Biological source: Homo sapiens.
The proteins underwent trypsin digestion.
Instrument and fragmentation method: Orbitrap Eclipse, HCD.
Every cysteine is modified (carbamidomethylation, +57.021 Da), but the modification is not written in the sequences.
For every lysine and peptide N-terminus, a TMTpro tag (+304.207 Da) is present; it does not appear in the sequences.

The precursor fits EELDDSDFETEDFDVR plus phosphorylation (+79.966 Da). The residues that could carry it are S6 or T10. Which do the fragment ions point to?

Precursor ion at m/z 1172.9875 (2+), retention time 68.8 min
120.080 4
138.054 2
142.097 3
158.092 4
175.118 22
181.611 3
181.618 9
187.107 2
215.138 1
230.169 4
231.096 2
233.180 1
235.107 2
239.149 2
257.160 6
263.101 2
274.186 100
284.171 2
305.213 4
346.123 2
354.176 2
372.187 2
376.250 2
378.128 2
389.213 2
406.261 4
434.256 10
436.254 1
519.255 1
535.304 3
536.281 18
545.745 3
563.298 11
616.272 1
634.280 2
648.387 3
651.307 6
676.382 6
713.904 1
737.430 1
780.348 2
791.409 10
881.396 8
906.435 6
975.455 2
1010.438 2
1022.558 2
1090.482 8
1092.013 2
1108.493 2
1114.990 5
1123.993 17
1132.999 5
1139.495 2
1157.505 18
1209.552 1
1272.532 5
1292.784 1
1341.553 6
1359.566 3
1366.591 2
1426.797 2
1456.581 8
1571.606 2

Evidence: y7 at 881.396, y9 at 1157.505 and y10 at 1272.532. Fits S6. Does not fit T10. Position of the modification: S6. Written out: EELDDS(ph)DFETEDFDVR.

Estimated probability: 99%
Explained peaks:
- 120.08: immonium F
- 158.09: y1-NH3
- 175.12: y1
- 231.10: internal ET
- 235.11: internal DF-CO
- 257.16: y2-NH3
- 263.10: internal DF
- 274.19: y2
- 305.21: cleaved tag
- 346.12: internal TED
- 372.19: y3-NH3
- 378.13: internal DFD
- 389.21: y3
- 406.26: a1
- 434.26: b1
- 519.26: y4-NH3
- 535.30: a2
- 536.28: y4
- 563.30: b2
- 634.28: y5-NH3
- 648.39: a3
- 651.31: y5
- 676.38: b3
- 780.35: y6
- 791.41: b4
- 881.40: y7
- 906.44: b5
- 975.46: b6-H3PO4
- 1010.44: y8
- 1090.48: b7-H3PO4
- 1123.99: prec-H3PO4++
- 1139.50: y9-H2O
- 1157.51: y9
- 1272.53: y10
- 1341.55: y11-H3PO4
- 1366.59: b9-H3PO4
- 1456.58: y12-H3PO4
- 1571.61: y13-H3PO4